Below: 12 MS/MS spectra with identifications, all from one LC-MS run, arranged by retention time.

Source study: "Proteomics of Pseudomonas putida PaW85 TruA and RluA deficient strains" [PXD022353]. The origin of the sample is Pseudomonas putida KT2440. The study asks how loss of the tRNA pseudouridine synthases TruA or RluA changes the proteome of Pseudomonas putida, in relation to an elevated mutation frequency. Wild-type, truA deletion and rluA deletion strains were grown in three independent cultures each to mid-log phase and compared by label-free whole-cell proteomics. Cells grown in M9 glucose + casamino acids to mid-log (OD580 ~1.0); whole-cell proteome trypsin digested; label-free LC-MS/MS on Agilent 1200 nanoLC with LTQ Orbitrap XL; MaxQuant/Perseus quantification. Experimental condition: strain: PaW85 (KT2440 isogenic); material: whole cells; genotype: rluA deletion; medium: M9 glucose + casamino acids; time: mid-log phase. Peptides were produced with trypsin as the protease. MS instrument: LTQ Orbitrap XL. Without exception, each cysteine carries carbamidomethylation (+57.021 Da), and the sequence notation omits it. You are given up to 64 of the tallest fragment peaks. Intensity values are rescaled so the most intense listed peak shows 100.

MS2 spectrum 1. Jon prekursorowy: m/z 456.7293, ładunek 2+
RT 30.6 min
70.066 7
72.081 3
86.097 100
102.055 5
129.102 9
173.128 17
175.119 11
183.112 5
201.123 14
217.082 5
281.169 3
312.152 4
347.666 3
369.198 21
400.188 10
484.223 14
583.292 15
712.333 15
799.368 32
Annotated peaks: 72.081 Imm-V, 86.097 Imm-L/I, 102.055 Imm-E, 173.128 a2, 175.119 y1, 183.112 b2-18, 201.123 b2, 217.082 internal SE, 312.152 b3-18, 347.666 y6-18^2+, 369.198 y3, 400.188 y7^2+, 484.223 y4, 583.292 y5, 712.333 y6, 799.368 y7
Potential peptides:
  ISEVDGHR: 99%

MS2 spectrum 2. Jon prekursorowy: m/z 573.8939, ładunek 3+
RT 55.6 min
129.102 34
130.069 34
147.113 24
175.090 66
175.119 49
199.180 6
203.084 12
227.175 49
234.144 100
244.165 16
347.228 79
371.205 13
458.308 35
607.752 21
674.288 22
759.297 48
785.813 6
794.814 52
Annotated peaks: 129.102 y1-18, 147.113 y1, 175.090 a2, 203.084 b2, 234.144 y2, 371.205 y3, 607.752 y11^2+, 674.288 y6, 759.297 y14^2+, 785.813 y15-18^2+, 794.814 y15^2+
Potential peptides:
  MAGMDHGNMTGMDHSK: 90%

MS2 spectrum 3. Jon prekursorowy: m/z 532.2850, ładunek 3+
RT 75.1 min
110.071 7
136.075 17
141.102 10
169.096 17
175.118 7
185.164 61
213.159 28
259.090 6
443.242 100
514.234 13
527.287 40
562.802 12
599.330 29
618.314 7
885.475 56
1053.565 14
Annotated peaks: 141.102 internal AP-28, 169.096 internal AP, 175.118 y1, 185.164 a2, 213.159 b2, 259.090 internal EE, 443.242 y8^2+, 527.287 y10^2+, 562.802 y11^2+, 618.314 y5, 885.475 y8, 1053.565 y10
Potential peptides:
  VLEEAPAPGIDEKAR: 90%

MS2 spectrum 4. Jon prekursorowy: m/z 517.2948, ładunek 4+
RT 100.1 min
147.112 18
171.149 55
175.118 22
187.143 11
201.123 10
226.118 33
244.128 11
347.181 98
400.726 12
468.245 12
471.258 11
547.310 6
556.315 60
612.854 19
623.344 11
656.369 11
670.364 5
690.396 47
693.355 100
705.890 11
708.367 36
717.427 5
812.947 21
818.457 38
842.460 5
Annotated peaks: 147.112 y1, 171.149 a2, 471.258 y9^2+, 547.310 y11-18^2+, 556.315 y11^2+, 612.854 y12^2+, 623.344 y18^3+, 656.369 y19^3+, 670.364 y13^2+, 705.890 y14^2+, 717.427 y7, 812.947 y16^2+, 842.460 b8
Potential peptides:
  VVDKTLADLGLSHTGNVAKK: 99%

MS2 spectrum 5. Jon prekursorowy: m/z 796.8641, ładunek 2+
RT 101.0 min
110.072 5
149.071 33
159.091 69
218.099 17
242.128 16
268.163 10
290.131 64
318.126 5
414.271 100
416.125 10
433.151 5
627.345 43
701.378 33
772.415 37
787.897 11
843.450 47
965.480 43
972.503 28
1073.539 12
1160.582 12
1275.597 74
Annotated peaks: 159.091 Imm-W, 268.163 internal PAV, 290.131 a2, 318.126 b2, 414.271 y4, 433.151 b3, 701.378 y7, 772.415 y8, 843.450 y9, 972.503 y10, 1073.539 y11, 1160.582 y12, 1275.597 y13
Potential peptides:
  WMDSTEAASAEPAVK: 99%

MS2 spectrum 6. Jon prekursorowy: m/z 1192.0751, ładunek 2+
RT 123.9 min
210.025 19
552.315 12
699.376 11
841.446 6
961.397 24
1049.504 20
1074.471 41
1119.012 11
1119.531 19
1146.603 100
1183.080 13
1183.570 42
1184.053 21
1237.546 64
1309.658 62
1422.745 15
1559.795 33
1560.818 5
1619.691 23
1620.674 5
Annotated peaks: 552.315 y5, 699.376 y6, 841.446 y8, 961.397 b7, 1049.504 y18^2+, 1074.471 b8, 1119.012 b19^2+, 1146.603 y11, 1183.080 prec-18^2+, 1183.570 prec-17^2+, 1237.546 b9, 1309.658 y12, 1422.745 y13, 1559.795 y14
Potential peptides:
  VWTNCYHLYPAHAAFGGYKK: 90%

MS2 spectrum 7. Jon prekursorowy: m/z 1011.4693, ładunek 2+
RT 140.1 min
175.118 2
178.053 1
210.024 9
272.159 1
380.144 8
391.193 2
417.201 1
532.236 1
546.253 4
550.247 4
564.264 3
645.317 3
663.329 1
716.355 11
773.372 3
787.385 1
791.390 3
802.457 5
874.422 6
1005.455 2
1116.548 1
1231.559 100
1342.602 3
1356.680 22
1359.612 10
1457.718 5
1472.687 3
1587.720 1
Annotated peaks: 175.118 y1, 272.159 b3, 380.144 internal TYD, 391.193 y3, 532.236 b5-18, 550.247 b5, 645.317 b6-18, 663.329 b6, 716.355 y6, 773.372 b7-18, 787.385 y7, 791.390 b7, 874.422 y8, 1005.455 y9, 1231.559 y11, 1342.602 y12-17, 1359.612 y12, 1472.687 y13, 1587.720 y14
Potential peptides:
  VATYDLQPEMSAPEVTDR: 90%

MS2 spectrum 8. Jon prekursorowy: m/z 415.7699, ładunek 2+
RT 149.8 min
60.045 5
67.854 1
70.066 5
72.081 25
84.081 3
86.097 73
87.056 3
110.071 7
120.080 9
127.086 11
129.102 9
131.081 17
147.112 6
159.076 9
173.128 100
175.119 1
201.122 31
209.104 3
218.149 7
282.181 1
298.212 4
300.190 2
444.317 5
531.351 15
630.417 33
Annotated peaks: 60.045 a1, 72.081 Imm-V, 84.081 Imm-K-17, 86.097 Imm-L/I, 129.102 y1-18, 147.112 y1, 173.128 a2, 201.122 b2, 218.149 y2, 282.181 b3-18, 298.212 internal LLA, 300.190 b3, 444.317 y4, 531.351 y5, 630.417 y6
Potential peptides:
  SLVSLLAK: 99%

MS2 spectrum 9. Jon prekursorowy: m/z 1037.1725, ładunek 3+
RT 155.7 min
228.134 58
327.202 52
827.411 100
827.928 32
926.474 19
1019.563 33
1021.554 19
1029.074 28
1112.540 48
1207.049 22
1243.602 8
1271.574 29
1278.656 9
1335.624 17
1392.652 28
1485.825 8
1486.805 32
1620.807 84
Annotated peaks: 228.134 b2, 327.202 b3, 827.411 y8, 926.474 y9, 1112.540 y10, 1207.049 y21^2+, 1243.602 y11, 1271.574 y22^2+, 1335.624 y23^2+
Potential peptides:
  VQVLKEPDRDPTSQSWMWVQASGPPDR: 90%

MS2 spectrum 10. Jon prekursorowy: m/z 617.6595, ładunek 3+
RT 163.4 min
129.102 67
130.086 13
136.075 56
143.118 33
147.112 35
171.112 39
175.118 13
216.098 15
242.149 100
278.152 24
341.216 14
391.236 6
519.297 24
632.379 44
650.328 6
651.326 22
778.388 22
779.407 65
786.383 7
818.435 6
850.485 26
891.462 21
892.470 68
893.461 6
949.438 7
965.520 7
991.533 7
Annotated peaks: 129.102 y1-18, 130.086 y1-17, 147.112 y1, 216.098 b2, 278.152 y2, 391.236 y3, 519.297 y4, 632.379 y5, 818.435 y14^2+, 850.485 y7, 965.520 y8
Potential peptides:
  TNKEKVDADAFLQLMK: 99%
Probably mixed in: GLAVIQAFQER, 2+, precursor 616.34. Ions: 171.112 b2, 175.118 y1, 242.149 b3, 341.216 b4, 650.328 y5, 778.388 y6, 891.462 y7

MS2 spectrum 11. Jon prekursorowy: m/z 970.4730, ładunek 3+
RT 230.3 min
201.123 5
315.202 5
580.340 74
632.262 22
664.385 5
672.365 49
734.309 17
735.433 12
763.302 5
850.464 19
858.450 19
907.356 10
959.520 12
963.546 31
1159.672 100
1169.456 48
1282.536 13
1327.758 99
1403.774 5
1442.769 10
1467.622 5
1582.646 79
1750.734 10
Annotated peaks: 201.123 internal SL, 580.340 y11^2+, 632.262 b6, 664.385 y13^2+, 734.309 b14^2+, 735.433 y7, 763.302 b7, 850.464 y8, 907.356 b9, 963.546 y9, 1159.672 y11, 1169.456 b11, 1282.536 b12, 1327.758 y13, 1442.769 y14, 1467.622 b14, 1582.646 b15, 1750.734 b17
Potential peptides:
  RSDGTDMGSFDLNADPAPVIDGFSLALK: 90%

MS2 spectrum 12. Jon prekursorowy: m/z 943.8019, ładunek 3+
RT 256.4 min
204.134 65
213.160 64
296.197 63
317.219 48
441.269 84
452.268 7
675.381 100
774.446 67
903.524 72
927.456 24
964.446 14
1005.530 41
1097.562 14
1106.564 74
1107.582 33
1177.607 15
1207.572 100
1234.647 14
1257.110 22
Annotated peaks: 204.134 y2, 213.160 b2, 317.219 y3, 441.269 b4, 675.381 y6, 774.446 b7, 1005.530 y9, 1106.564 y10, 1177.607 y11, 1234.647 y12
Potential peptides:
  VIIDIGYNSSDVGFDGATCAVMNIIGK: 90%